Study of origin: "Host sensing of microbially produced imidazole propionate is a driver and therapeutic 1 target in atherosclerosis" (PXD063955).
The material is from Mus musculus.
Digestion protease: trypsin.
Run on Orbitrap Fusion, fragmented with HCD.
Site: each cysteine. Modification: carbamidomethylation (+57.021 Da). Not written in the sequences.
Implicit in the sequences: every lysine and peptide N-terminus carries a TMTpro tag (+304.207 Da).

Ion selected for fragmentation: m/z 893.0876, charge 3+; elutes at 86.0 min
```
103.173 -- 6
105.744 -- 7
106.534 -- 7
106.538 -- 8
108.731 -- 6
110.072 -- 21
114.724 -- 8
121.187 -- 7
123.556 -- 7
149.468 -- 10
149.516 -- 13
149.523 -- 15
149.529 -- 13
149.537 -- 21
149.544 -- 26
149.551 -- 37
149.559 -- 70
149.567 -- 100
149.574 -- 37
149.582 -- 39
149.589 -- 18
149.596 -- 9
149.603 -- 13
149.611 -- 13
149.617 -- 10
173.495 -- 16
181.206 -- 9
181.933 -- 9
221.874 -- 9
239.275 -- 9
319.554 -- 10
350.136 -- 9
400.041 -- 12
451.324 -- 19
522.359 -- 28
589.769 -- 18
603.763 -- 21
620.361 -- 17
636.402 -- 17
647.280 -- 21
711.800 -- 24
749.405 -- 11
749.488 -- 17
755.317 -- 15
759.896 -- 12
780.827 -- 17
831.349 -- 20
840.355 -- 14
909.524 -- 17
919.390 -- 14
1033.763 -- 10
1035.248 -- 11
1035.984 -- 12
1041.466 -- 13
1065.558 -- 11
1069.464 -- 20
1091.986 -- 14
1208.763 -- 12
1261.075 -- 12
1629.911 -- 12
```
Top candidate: SLDECCHSESSTACLNAK (99%)
PTMs: only the fixed ones | Elemental formula: C95[13C]14H179N27[15N]4O40S3 | Monoisotopic mass: 2676.2439 Da | Error: -1.1 ppm | Bond coverage: 12 of 17 | Neutral mass: 2676.241 Da
Fragment assignments: 110.072 = imm(H) | 451.324 = y(1)+ | 522.359 = y(2)+ | 603.763 = b(7)++ | 620.361 = b(3)+ | 636.402 = y(3)+ | 647.280 = b(8)++ | 711.800 = b(9)++ | 749.405 = b(4)+ | 749.488 = y(4)+ | 755.317 = b(10)++ | 840.355 = b(12)-H2O++ | 909.524 = y(5)+ | 1041.466 = a(6)+ | 1069.464 = b(6)+